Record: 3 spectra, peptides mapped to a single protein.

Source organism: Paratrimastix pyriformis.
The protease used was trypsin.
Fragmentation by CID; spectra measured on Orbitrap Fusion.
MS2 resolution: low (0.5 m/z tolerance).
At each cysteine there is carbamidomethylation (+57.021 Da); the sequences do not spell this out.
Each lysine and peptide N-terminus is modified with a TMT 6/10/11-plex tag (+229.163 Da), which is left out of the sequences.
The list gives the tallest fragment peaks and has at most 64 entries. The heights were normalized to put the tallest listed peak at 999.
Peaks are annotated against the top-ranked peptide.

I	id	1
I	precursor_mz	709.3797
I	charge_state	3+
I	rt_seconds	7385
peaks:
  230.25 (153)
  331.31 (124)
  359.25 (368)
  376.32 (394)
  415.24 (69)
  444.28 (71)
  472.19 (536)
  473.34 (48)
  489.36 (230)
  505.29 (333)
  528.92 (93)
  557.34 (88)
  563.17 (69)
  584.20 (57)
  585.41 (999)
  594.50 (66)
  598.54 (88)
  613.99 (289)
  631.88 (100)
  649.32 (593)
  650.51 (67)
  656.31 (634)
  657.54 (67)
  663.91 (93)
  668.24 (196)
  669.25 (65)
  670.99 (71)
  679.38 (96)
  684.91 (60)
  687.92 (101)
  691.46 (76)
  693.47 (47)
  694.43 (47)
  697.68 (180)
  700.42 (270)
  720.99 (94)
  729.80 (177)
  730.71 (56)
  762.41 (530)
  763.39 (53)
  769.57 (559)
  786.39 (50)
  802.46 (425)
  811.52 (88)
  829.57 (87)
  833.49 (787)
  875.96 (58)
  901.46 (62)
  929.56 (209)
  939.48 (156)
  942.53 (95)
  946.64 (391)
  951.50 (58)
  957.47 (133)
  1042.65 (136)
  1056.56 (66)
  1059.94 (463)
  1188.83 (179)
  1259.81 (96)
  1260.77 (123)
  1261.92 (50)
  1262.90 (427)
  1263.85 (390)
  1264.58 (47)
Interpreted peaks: 376.32 is y1; 472.19 is b7^2+; 489.36 is a3; 505.29 is y2; 528.92 is b8^2+; 585.41 is b9^2+; 613.99 is b10^2+; 649.32 is y9^2+; 668.24 is y3; 669.25 is y3 M+1; 679.38 is b11^2+; 720.99 is b12-H2O^2+; 729.80 is b12^2+; 769.57 is y4; 802.46 is b13-H2O^2+; 811.52 is b13^2+ or b6-H2O; 829.57 is b6; 875.96 is b14^2+; 939.48 is y6-H2O; 942.53 is b7; 957.47 is y6; 1056.56 is b8
First choice: DDGVNVINIGMTYEK [confident, 99%]

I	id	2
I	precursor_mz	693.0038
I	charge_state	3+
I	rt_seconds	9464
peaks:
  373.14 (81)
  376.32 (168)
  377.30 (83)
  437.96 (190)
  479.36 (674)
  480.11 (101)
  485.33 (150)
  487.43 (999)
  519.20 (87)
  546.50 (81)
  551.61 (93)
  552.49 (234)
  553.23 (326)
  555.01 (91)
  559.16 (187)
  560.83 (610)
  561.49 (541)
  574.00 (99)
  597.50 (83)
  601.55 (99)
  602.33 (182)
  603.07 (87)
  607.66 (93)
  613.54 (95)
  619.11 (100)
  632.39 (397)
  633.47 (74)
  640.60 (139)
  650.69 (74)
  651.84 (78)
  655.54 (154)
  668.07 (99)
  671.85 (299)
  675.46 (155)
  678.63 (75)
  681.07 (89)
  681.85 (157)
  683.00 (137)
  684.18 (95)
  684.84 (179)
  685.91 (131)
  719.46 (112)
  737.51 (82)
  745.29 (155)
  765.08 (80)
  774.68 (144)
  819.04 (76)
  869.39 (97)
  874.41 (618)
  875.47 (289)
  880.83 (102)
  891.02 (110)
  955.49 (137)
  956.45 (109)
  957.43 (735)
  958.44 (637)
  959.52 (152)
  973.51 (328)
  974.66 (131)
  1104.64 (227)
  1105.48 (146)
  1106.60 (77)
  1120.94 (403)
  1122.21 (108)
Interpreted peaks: 479.36 is y7^2+; 485.33 is y3; 487.43 is b6^2+; 553.23 is y8^2+; 559.16 is b3; 560.83 is b7^2+; 602.33 is y9^2+; 632.39 is y4; 633.47 is y4 M+1; 745.29 is b4 or y5; 874.41 is b5; 875.47 is b5 M+1; 955.49 is b6-H2O; 957.43 is y7; 973.51 is b6; 974.66 is b6 M+1; 1104.64 is y8; 1105.48 is y8 M+1
First choice: AEEWEVM(ox)PDLFFYR [confident, 99%]

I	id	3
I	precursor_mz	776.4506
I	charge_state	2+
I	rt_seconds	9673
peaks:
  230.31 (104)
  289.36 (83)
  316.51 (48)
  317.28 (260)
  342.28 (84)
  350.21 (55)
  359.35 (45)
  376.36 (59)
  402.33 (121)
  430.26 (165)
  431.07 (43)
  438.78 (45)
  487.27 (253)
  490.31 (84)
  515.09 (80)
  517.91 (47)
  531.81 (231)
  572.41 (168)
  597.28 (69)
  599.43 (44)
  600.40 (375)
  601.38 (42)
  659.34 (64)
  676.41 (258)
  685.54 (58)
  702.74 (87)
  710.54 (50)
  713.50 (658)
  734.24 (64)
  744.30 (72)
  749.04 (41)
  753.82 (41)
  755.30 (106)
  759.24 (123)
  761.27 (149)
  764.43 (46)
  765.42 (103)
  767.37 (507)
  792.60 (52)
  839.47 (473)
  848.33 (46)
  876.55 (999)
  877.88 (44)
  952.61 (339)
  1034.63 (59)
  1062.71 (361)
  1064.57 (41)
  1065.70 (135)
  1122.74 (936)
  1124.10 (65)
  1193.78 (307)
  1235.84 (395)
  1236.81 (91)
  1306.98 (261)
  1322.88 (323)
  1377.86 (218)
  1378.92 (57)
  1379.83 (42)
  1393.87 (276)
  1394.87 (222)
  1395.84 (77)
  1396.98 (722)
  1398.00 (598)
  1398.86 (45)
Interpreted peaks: 289.36 is a1; 317.28 is b1; 342.28 is y3-NH3; 359.35 is y3; 402.33 is a2; 430.26 is b2; 431.07 is b2 M+1; 487.27 is b3; 490.31 is y4; 572.41 is a4; 600.40 is b4; 601.38 is b4 M+1; 659.34 is y5-NH3; 676.41 is y5; 685.54 is a5; 713.50 is b5; 767.37 is precursor-H2O^2+; 839.47 is y6; 876.55 is b6; 952.61 is y7; 1034.63 is a7; 1062.71 is b7; 1065.70 is y8; 1122.74 is y9; 1193.78 is b8; 1235.84 is y10; 1236.81 is y10 M+1; 1377.86 is b10; 1378.92 is b10 M+1
First choice: SIGLLYWMLAR [confident, 99%]

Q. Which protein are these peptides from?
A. Small ribosomal subunit protein uS2 (PAPYR_6278, A0ABQ8UFG5).

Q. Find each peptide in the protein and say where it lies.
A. DDGVNVINIGMTYEK (354-368), SIGLLYWMLAR (481-491), AEEWEVMPDLFFYR (503-516).

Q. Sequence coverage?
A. 7% of the protein: 40 of 589 residues.